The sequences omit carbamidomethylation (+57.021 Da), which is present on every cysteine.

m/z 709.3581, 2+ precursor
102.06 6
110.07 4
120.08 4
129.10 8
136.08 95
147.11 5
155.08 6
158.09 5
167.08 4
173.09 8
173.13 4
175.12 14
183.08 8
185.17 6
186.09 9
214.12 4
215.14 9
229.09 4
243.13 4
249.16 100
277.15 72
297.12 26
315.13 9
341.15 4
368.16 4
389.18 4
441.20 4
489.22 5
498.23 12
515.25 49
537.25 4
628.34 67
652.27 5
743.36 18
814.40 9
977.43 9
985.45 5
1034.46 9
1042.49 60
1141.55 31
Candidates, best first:
1. YLVGGNADLPNER [0.99]
Modified residues: none
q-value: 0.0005
Source protein: Threonine dehydratase (DASC09_047080, A0AAV5QR43)
Protein positions: 477-489
Measured neutral mass: 1416.702 Da
Fragment ions:
249.16	a2
136.08	imm Y
277.15	b2
628.34	y5
1042.49	y10
515.25	y4
1141.55	y11
743.36	y6
175.12	y1
498.23	y4-17
186.09	internal-NA
814.40	y7
102.06	imm E
985.45	y9
158.09	y1-17
214.12	internal-VGG
229.09	internal-GGN

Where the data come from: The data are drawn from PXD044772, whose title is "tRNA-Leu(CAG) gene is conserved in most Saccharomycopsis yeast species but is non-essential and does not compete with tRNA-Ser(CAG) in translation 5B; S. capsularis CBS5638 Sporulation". The sample derives from Saccharomycopsis capsularis. Sample details: strain: CBS5638; material: cells; treatment: sporulation; time: 24 days; medium: YM agar. Proteins were subjected to digestion with trypsin. The peptides were measured on Q Exactive. Where isotope peaks gave a fragment's charge, it was converted to its singly charged m/z.